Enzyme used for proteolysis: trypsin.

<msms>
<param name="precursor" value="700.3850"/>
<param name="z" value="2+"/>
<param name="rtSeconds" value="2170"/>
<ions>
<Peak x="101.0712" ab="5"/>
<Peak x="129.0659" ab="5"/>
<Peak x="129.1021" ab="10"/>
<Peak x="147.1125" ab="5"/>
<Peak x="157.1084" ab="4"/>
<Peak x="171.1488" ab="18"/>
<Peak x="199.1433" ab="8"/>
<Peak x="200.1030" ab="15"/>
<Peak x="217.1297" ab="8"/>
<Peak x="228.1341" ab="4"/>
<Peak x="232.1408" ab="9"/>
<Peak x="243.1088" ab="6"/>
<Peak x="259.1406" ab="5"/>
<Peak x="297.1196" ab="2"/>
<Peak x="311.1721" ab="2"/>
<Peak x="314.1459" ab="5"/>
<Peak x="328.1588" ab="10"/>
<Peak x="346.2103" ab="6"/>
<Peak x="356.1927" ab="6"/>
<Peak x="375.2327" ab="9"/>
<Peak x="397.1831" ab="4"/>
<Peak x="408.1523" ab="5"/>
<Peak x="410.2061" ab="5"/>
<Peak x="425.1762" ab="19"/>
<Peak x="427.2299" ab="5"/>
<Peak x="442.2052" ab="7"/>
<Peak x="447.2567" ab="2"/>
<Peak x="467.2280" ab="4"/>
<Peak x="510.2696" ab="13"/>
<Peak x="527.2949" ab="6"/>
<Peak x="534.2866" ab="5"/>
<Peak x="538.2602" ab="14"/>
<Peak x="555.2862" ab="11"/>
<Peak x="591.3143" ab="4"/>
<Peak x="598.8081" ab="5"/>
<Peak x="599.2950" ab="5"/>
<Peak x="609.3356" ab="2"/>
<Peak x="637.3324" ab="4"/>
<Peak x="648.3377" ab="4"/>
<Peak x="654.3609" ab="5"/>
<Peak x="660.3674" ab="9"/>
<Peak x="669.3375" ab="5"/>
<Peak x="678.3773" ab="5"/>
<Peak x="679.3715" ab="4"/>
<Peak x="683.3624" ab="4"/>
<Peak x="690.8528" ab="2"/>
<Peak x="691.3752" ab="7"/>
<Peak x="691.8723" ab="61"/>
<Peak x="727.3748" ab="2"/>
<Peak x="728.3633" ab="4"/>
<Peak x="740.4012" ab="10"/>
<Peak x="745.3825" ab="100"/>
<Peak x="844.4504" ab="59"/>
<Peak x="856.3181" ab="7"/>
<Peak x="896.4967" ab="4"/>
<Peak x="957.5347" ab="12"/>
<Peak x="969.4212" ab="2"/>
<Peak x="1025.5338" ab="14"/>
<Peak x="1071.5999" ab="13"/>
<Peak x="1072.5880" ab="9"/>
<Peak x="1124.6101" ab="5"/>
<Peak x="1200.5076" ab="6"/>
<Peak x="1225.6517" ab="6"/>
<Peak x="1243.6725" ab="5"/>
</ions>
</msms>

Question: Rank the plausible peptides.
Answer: RIQNVEGVEVTR [0.99]

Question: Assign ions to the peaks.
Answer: 375.23 = y3, 660.37 = y6, 1243.67 = y11, 740.40 = b6, 896.50 = b8, 1025.53 = b9, 1124.61 = b10, 1225.65 = b11, 157.11 = y1-18, 259.14 = y2-17, 691.38 = precursor-18^2, 691.87 = precursor-17^2, 356.19 = int IQN, 101.07 = immonium Q

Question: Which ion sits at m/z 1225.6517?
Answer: m/z 1225.6517 is due to b11, that is, the first 11 residues (RIQNVEGVEVT), charge 1+.

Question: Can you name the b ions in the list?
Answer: b6, b8, b9, b10 and b11.